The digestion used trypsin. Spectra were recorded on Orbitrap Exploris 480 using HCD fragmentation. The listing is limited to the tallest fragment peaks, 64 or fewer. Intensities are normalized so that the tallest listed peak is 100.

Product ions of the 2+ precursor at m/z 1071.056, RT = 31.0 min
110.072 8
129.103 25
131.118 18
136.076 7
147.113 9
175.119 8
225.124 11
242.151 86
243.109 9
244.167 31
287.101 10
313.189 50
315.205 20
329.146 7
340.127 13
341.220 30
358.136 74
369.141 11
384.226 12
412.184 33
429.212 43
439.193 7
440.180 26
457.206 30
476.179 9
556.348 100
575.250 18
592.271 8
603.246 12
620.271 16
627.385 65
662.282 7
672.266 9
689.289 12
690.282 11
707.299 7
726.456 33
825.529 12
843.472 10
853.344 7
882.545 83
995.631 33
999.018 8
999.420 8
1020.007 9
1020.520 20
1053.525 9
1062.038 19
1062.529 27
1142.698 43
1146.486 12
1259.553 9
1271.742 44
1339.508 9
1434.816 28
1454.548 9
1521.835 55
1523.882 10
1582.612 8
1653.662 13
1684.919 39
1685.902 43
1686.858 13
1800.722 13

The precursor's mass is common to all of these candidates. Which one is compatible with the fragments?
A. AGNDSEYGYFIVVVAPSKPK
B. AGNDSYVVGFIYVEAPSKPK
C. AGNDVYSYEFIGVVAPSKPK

C. Matched b and y ions stand at 8 for A, 8 for B and 21 for C.

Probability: 99%
Interpreted peaks: 147.113 = y1 +K, 244.167 = y2 +P, 556.348 = y5 +PSK, 627.385 = y6 +A, 726.456 = y7 +V, 825.529 = y8 +V, 882.545 = y9 +G, 995.631 = y10 +I, 1142.698 = y11 +F, 1271.742 = y12 +E, 1434.816 = y13 +Y, 1521.835 = y14 +S, 1684.919 = y15 +Y, 243.109 = b3 +AGN, 358.136 = b4 +D, 457.206 = b5 +V, 620.271 = b6 +Y, 707.299 = b7 +S, 999.420 = b9 +YE, 1146.486 = b10 +F, 1259.553 = b11 +I, 129.103 = y1-H2O, 340.127 = b4-H2O, 439.193 = b5-H2O, 440.180 = b5-NH3, 603.246 = b6-NH3, 689.289 = b7-H2O, 690.282 = b7-NH3, 853.344 = b8-NH3, 429.212 = a5, 592.271 = a6, 1062.038 = p-H2O²⁺, 1062.529 = p-NH3²⁺, 287.101 = internal GND, 313.189 = internal PSK, 329.146 = internal NDV, 384.226 = internal APSK, 136.076 = Imm-Y